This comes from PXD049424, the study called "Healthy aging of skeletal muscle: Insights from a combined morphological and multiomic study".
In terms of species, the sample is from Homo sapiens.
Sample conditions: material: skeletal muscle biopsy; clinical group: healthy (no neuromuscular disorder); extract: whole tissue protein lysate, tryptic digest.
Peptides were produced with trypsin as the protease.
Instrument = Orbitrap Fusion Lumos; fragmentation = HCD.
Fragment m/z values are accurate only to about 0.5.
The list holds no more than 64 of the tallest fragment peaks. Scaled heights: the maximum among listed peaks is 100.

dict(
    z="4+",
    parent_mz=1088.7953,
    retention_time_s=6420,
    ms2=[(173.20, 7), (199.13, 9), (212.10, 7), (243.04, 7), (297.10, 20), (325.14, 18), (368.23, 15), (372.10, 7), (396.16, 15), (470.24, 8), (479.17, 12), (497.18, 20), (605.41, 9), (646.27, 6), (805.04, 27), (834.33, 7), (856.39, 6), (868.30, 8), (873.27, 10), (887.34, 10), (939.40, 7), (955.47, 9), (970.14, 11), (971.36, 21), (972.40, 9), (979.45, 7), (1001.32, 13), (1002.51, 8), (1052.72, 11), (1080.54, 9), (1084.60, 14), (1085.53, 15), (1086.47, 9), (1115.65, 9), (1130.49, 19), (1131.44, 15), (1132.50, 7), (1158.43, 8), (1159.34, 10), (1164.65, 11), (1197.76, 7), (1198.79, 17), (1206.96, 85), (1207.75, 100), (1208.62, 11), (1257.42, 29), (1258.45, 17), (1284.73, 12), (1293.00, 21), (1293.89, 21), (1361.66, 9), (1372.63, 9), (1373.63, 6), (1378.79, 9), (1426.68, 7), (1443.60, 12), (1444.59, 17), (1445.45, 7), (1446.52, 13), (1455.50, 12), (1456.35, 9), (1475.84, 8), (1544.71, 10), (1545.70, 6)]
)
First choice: LLDQC(+57.02)ENQELEAPGGIATPPVYGQLLALYLLHNDMNNAR at M+1
Chance of being right: 0.50
Other contenders: LLDQC(+57.02)ENQELEAPGGIATPPVYGQLLALYLLHN(+0.98)DMNNAR - 0.10; LLDQC(+57.02)ENQELEAPGGIATPPVYGQ(+0.98)LLALYLLHNDMNNAR - 0.10; other - 0.30
Annotation (best match):
605.41: y_5
834.33: y_7
971.36: y_8
1084.60: y_9
1544.71: y_13
1158.43: y_20++
1206.96: y_21++
805.04: y_21+++
1257.42: y_22++
1293.00: y_23++
470.24: b_4
873.27: b_7
1001.32: b_8
1130.49: b_9
1372.63: b_11
1443.60: b_12
1198.79: b_22++
1426.68: b_12-NH3
199.13: a_2
972.40: y_8 13C
1002.51: b_8 13C
1131.44: b_9 13C
1373.63: b_11 13C
1545.70: y_13 13C